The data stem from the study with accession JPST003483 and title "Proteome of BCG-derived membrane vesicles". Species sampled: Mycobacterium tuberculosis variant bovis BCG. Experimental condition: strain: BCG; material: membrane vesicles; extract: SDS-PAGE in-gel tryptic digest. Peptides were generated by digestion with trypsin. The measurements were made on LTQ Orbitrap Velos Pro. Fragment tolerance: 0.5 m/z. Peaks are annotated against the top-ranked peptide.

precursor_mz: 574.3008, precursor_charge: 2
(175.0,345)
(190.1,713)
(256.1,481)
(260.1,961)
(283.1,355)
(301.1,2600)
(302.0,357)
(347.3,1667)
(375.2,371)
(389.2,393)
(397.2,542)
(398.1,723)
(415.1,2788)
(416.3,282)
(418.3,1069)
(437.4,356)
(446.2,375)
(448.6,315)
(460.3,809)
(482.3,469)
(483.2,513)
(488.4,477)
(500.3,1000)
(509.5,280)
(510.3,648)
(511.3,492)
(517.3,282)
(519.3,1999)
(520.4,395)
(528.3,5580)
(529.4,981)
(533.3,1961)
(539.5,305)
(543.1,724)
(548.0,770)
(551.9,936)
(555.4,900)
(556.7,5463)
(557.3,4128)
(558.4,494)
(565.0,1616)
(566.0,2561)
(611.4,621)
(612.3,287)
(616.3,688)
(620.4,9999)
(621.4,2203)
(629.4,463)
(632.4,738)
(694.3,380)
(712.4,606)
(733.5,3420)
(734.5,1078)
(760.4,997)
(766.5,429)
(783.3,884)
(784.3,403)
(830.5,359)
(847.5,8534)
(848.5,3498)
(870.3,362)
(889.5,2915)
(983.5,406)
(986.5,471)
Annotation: [(260.1, "y2+"), (347.3, "y3+"), (418.3, "y4+"), (519.3, "y5+"), (620.4, "y6+"), (733.5, "y7+"), (847.5, "y8+"), (488.4, "y9++"), (301.1, "b2+"), (415.1, "b3+"), (528.3, "b4+"), (629.4, "b5+"), (830.5, "y8-NH3+"), (283.1, "b2-H2O+"), (397.2, "b3-H2O+"), (398.1, "b3-NH3+"), (510.3, "b4-H2O+"), (611.4, "b5-H2O+"), (712.4, "b6-H2O+"), (783.3, "b7-H2O+"), (870.3, "b8-H2O+"), (983.5, "b9-H2O+"), (500.3, "a4+"), (416.3, "b3+ iso1"), (520.4, "y5+ iso1"), (529.4, "b4+ iso1"), (621.4, "y6+ iso1"), (734.5, "y7+ iso1"), (848.5, "y8+ iso1")]
Peptide call: D(cam)QNITTASIK (45%); (cam)-DQNITTASIK (25%)
Measured neutral mass: 1146.587 Da